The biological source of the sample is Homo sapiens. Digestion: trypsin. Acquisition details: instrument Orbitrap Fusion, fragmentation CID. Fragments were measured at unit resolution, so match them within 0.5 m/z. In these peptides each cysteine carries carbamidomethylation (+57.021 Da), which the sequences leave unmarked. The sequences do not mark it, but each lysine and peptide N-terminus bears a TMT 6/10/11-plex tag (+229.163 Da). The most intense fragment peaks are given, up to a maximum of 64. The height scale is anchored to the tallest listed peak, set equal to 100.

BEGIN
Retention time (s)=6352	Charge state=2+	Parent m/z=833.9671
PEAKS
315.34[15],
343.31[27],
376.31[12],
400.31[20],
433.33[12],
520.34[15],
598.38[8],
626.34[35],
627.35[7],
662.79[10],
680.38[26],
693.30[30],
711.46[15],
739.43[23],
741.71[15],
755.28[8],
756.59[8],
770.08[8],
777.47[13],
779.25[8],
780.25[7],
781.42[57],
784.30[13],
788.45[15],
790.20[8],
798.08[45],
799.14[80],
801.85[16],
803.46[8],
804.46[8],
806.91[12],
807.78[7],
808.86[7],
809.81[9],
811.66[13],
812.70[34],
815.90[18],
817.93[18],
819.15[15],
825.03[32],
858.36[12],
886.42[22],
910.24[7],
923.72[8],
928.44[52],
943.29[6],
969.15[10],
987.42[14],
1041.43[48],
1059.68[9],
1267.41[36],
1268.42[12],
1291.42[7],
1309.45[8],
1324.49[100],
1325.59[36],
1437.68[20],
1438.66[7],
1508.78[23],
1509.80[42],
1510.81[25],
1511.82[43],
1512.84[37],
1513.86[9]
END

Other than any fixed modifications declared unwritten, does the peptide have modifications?
No reportable modification.

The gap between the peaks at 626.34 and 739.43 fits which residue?
Here the gap is 113.09, a match for leucine or isoleucine (L/I) with its residue mass of 113.08.

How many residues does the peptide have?
11 residues long.

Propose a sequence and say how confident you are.
IGPELFTCSGK - 0.99

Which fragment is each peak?
376.31 is y1 +K, 433.33 is y2 +G, 520.34 is y3 +S, 680.38 is y4 +C, 781.42 is y5 +T, 928.44 is y6 +F, 1041.43 is y7 +L, 1267.41 is y9 +PE, 1324.49 is y10 +G, 662.79 is y10²⁺, 343.31 is b1 +I, 400.31 is b2 +G, 626.34 is b4 +PE, 739.43 is b5 +L, 886.42 is b6 +F, 987.42 is b7 +T, 1291.42 is b10 +CSG, 910.24 is y6-H2O, 315.34 is a1, 598.38 is a4, 711.46 is a5, 825.03 is p-H2O²⁺, 627.35 is b4 M+1, 1268.42 is y9 M+1, 1325.59 is y10 M+1

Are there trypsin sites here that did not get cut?
None.

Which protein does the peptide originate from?
DNA topoisomerase 3-beta-1 (TOP3B, O95985), residues 435 to 445.

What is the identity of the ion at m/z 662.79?
mz=662.79; ion=y10²⁺; description=the last 10 residues (GPELFTCSGK), charge 2+

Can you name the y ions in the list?
y1, y2, y3, y4, y5, y6, y7, y9 and y10.